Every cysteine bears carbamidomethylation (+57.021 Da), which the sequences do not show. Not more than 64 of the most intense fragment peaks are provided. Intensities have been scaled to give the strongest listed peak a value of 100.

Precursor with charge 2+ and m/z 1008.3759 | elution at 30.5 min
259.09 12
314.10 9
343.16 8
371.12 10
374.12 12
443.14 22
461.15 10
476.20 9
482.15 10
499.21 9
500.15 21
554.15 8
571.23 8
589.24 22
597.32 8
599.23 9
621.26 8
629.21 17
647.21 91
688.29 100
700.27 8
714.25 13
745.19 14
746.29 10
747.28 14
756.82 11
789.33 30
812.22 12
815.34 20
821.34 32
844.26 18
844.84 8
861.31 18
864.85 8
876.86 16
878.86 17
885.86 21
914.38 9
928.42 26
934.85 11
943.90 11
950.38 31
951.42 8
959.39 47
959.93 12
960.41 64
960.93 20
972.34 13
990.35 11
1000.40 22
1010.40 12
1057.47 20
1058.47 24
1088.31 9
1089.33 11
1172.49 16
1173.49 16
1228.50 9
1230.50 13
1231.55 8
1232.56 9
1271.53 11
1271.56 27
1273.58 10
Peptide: ESEDKPEIEDVGS[+79.9663]DEEE
P(correct): 0.99
Modified residues: phosphorylation on S13 | Molecular formula: C77H119N18O43P | Calculated mass: 2014.7416 Da | Intensity explained: 46% | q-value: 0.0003 | From protein: Heat shock protein HSP 90-alpha (HSP90AA1, P07900) | Position in protein: 251-267 | Taxon: Homo sapiens | Measured neutral mass: 2014.737 Da | Cleavage: one end was not made by the enzyme | Residues whose order the peaks leave open: E1-D4, P6-E7, G12-E16
Assignments:
m/z 745.19: y6
m/z 844.26: y7
m/z 1088.31: y9
m/z 461.15: b4
m/z 589.24: b5
m/z 815.34: b7
m/z 928.42: b8
m/z 1057.47: b9
m/z 1172.49: b10
m/z 1271.56: b11
m/z 934.85: b16^2+
m/z 259.09: y2-H2O
m/z 647.21: y6-H3PO4
m/z 746.29: y7-H3PO4
m/z 861.31: y8-H3PO4
m/z 990.35: y9-H3PO4
m/z 443.14: b4-H2O
m/z 571.23: b5-H2O
m/z 756.82: b14-H3PO4^2+
m/z 821.34: b15-H3PO4^2+
m/z 885.86: b16-H3PO4^2+
m/z 959.39: parent-H3PO4^2+
m/z 374.12: internal DEE
m/z 1058.47: b9 M+1
m/z 1173.49: b10 M+1

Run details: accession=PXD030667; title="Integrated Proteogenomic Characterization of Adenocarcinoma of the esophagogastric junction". Organism of origin: Homo sapiens. Digestion: trypsin. Mass spectrometer: autoflex.